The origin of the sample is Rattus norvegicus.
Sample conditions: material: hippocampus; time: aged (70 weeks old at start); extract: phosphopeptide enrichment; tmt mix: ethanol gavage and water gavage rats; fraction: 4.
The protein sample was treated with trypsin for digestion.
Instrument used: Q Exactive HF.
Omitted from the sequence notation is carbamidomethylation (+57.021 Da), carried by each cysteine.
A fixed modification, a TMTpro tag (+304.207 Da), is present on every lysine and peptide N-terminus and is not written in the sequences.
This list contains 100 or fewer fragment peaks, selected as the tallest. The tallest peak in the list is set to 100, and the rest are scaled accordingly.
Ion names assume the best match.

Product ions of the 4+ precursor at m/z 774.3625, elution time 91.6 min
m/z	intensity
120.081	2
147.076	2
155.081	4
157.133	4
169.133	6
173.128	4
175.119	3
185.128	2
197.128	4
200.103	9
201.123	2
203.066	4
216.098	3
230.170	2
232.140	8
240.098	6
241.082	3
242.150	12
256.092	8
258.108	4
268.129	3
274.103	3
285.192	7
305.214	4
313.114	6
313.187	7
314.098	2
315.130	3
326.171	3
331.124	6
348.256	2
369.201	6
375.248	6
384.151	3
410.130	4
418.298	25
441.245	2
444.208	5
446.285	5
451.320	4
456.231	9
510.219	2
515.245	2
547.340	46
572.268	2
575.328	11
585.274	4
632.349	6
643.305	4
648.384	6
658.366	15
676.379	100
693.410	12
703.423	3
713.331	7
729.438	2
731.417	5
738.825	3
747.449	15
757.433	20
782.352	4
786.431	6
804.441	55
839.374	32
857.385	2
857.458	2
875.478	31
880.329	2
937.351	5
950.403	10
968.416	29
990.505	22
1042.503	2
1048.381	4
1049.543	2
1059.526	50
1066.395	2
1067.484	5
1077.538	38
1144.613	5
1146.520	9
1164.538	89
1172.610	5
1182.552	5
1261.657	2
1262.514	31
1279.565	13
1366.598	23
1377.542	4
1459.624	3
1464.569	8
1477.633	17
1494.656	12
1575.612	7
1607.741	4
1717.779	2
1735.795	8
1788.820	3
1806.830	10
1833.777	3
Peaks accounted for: 175.119 = y1 +R | 232.140 = y2 +G | 369.201 = y3 +H | 456.231 = y4 +S | 585.274 = y5 +E | 713.331 = y6 +Q | 880.329 = y7 +S[Phospho] | 937.351 = y8 +G | 1066.395 = y9 +E | 1262.514 = y11 +PV | 1377.542 = y12 +D | 1464.569 = y13 +S | 1833.777 = y17 | 418.298 = b1 +L | 547.340 = b2 +E | 676.379 = b3 +E | 804.441 = b4 +Q | 875.478 = b5 +A | 990.505 = b6 +D | 1077.538 = b7 +S | 1261.657 = b9 +IA | 782.352 = y7-H3PO4 | 839.374 = y8-H3PO4 | 968.416 = y9-H3PO4 | 1048.381 = y9-H2O | 1067.484 = y10-H3PO4 | 1164.538 = y11-H3PO4 | 1279.565 = y12-H3PO4 | 1366.598 = y13-H3PO4 | 1494.656 = y14-H3PO4 | 1575.612 = y14-NH3 | 1607.741 = y15-H3PO4 | 1735.795 = y17-H3PO4 | 1806.830 = y18-H3PO4 | 658.366 = b3-H2O | 786.431 = b4-H2O | 1059.526 = b7-H2O | 1172.610 = b8-H2O | 648.384 = a3 | 1049.543 = a7 | 157.133 = IA-CO internal | 169.133 = PV-CO internal | 173.128 = SI-CO internal | 185.128 = IA internal | 197.128 = PV internal | 200.103 = QA internal | 201.123 = SI internal | 203.066 = DS internal | 216.098 = QS internal | 240.098 = EQ-H2O internal | 242.150 = IQ internal | 256.092 = ADS-H2O internal | 258.108 = EQ internal | 274.103 = ADS internal | 313.114 = QSD-H2O internal | 313.187 = AIQ internal | 315.130 = QAD internal | 326.171 = PVE internal | 331.124 = QSD internal | 444.208 = IQSD internal | 305.214 = intact tag
Top hit: LEEQADSIAGAIQSDPVEGS[Phospho]QESHGR
ID confidence: 99%
Mods: phosphorylation on S20 | Molecular formula: C118[13C]7H202N35[15N]2O52P | Precursor mass error: -0.1 ppm | Intensity explained: 81% | Backbone bonds with an ion: 20 of 25 | Protein match: Receptor-type tyrosine-protein phosphatase N2 (Ptprn2, Q63475) | Protein's organism: Rattus norvegicus | Precursor neutral mass: 3093.421 Da